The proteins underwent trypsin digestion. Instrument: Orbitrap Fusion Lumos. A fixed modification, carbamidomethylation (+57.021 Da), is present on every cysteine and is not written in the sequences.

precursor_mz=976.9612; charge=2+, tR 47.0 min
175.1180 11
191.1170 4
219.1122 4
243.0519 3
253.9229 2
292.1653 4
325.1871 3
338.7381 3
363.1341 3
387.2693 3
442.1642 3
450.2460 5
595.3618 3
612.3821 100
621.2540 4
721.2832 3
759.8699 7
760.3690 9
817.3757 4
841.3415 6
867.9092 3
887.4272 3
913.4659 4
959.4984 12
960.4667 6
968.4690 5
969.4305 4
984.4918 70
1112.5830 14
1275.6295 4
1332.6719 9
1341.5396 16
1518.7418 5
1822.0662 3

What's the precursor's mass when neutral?
Subtract 1.00728 from the m/z and multiply the result by 2: 1951.908 Da.

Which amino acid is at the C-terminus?
It is arginine (R).

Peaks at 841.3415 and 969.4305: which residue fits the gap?
With a residue mass of 128.0950, lysine (K) matches the gap of 128.0890.

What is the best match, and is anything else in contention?
- FATDGEGYKPCDPQVIR (prob. 99%)

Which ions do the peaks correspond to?
175.12 y1
191.12 a2
219.11 b2
292.17 a3
325.19 internal PQV
387.27 y3
595.36 y5-NH3
612.38 y5
621.25 b6
759.87 y13++
760.37 y13++ isotope
817.38 y14++
841.34 b8
867.91 y15++
887.43 y7
969.43 b9
984.49 y8
1112.58 y9
1275.63 y10
1332.67 y11
1341.54 b12
1518.74 y13

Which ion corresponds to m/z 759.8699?
m/z 759.8699 is due to y13++, that is, the last 13 residues (GEGYKPCDPQVIR), charge 2+.

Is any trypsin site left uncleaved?
Missed sites: 0.

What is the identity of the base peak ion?
That's y5 at m/z 612.3821, in other words the last 5 residues (PQVIR), charge 1+.